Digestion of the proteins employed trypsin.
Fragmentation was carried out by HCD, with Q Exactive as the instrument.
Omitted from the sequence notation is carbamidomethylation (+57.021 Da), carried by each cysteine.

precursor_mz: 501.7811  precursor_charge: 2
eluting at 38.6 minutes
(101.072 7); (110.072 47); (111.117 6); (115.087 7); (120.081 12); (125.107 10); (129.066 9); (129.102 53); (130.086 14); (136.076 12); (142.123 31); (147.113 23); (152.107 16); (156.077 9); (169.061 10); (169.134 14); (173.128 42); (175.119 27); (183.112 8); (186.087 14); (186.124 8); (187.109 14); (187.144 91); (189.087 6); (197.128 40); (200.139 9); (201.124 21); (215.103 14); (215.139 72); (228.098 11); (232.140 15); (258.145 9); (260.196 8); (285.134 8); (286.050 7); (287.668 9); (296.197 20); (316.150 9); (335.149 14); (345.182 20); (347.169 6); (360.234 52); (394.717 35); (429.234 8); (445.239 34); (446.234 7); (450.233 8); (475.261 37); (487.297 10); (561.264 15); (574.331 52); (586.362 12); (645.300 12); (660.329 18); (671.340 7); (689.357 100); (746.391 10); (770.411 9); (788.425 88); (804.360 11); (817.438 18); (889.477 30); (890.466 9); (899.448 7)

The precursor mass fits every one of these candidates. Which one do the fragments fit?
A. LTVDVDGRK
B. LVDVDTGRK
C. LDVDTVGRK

Answer: A
Matched b and y fragment ions: 13 for A, 4 for B and 4 for C.

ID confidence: 0.99
Ion assignments: 129.102 y(1)-H2O, 130.086 y(1)-NH3, 147.113 y(1), 173.128 internal-TV-CO, 183.112 internal-TV-H2O, 187.109 internal-VD-CO, 187.144 a(2), 197.128 b(2)-H2O, 201.124 internal-TV, 215.103 internal-VD, 215.139 b(2), 287.668 y(5)^2+, 296.197 b(3)-H2O, 316.150 internal-TVD, 345.182 y(6)^2+, 360.234 y(3), 394.717 y(7)^2+, 429.234 b(4), 445.239 y(8)^2+, 475.261 y(4), 574.331 y(5), 671.340 y(6)-H2O, 689.357 y(6), 770.411 y(7)-H2O, 788.425 y(7), 889.477 y(8)